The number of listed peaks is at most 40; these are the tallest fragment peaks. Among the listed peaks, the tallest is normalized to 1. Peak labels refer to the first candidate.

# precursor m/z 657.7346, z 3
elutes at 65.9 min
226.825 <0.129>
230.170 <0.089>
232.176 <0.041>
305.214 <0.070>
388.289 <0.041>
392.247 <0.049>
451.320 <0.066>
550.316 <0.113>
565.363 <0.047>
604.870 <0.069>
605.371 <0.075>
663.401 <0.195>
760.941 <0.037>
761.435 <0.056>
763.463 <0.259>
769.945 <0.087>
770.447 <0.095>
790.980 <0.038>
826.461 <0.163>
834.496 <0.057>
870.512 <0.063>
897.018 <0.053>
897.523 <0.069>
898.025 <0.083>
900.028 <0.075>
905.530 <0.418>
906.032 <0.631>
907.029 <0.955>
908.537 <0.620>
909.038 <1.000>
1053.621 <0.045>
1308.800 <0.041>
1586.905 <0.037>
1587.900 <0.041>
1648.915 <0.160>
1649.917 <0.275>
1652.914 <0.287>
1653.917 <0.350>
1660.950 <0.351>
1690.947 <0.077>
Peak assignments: {"451.320": "y1 +K[+304.2071]", "565.363": "y2 +N", "763.463": "y4 +PT", "1308.800": "y8", "392.247": "b1 +[+304.2071]-S", "550.316": "b3 +SA", "663.401": "b4 +I", "826.461": "b5 +Y", "604.870": "b8^2+ +LLR", "760.941": "b11^2+ +PTN", "305.214": "tag ion", "605.371": "b8^2+ isotope"}
Candidate sequences: {"[+304.2071]-SSAIYLLRPTNK[+304.2071]": "90%"}
Share of listed intensity explained: 16%
Backbone bonds with an ion: 7 of 11
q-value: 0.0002
Measured neutral mass: 1970.182 Da

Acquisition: Digestion enzyme: trypsin. Acquisition instrument: Orbitrap Fusion Lumos.